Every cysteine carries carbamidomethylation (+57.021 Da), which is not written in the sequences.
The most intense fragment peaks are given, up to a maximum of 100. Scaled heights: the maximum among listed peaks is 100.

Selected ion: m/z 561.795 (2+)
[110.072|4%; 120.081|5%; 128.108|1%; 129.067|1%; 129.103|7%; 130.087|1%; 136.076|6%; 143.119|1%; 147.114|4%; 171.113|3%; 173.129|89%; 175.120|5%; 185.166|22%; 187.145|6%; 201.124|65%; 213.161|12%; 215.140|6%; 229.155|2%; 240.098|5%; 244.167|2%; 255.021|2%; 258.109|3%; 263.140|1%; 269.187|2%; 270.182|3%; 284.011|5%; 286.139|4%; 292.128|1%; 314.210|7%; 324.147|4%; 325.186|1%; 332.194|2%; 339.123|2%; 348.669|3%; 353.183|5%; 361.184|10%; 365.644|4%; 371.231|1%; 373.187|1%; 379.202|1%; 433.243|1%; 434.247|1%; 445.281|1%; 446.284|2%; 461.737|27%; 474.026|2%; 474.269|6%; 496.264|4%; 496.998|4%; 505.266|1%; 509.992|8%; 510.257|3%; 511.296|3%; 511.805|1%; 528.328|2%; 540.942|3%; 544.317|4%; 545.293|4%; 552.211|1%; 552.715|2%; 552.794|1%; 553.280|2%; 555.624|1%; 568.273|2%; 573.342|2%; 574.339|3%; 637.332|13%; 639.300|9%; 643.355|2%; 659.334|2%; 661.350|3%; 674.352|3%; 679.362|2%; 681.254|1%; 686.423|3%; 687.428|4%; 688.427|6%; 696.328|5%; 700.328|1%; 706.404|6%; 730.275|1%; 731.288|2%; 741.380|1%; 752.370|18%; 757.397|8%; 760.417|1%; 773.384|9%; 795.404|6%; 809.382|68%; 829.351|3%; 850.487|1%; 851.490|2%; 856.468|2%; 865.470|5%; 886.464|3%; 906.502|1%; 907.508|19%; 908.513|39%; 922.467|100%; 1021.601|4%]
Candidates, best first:
- TVIGDYLGER - 0.99
Formula: C49H79N13O17; Bond coverage: 7 of 9; Organism: Homo sapiens; Measured neutral mass: 1121.575 Da; Stretches of unproven order: T1-V2, G8-E9
Matched peaks:
immonium Y: 136.08
internal-IG-CO: 143.12
internal-IG: 171.11
a2: 173.13
y1: 175.12
internal-VI-CO: 185.17
b2: 201.12
internal-VI: 213.16
internal-VIG: 270.18
internal-IGD: 286.14
b3: 314.21
y3: 361.18
b4: 371.23
y8++: 461.74
y4: 474.27
p-H2O++: 552.79
p-NH3++: 553.28
y5: 637.33
y7: 809.38
y8: 922.47

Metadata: Sample organism: Homo sapiens. Proteolytic enzyme: trypsin. The fragments were produced by HCD.